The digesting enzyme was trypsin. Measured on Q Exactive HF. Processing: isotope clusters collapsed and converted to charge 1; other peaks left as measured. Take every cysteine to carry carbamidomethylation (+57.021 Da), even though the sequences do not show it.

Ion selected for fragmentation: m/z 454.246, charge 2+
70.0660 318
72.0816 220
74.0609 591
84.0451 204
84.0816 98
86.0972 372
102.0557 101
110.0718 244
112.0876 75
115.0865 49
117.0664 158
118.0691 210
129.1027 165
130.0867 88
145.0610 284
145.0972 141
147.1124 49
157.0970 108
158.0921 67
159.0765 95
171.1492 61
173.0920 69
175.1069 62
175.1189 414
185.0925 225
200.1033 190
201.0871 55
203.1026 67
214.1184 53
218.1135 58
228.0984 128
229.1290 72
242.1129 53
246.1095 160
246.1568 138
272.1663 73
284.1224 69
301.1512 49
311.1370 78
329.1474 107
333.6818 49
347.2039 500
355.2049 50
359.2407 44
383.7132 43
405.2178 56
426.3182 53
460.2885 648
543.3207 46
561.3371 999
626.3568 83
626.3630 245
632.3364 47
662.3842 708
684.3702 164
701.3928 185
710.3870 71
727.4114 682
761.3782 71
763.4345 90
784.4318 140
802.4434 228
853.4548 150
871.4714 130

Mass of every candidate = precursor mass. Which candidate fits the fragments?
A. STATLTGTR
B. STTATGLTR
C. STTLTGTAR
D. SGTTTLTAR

Candidate D. The number of matched b and y ions is 2 for A, 2 for B, 3 for C and 9 for D.

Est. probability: 99%
Peak annotations:
- immonium T, 74.0609
- immonium L/I, 86.0972
- immonium R-NH3, 112.0876
- a2, 117.0664
- b2, 145.0610
- TA-CO internal, 145.0972
- y1-NH3, 158.0921
- GT internal, 159.0765
- TA internal, 173.0920
- TT-CO internal, 175.1069
- y1, 175.1189
- TT-H2O internal, 185.0925
- TT internal, 203.1026
- a3, 218.1135
- b3-H2O, 228.0984
- y2-NH3, 229.1290
- b3, 246.1095
- y2, 246.1568
- y5-H2O²⁺, 272.1663
- b4-H2O, 329.1474
- y3, 347.2039
- y4, 460.2885
- y5-H2O, 543.3207
- y5, 561.3371
- y6, 662.3842
- y7, 763.4345
- y8-H2O, 802.4434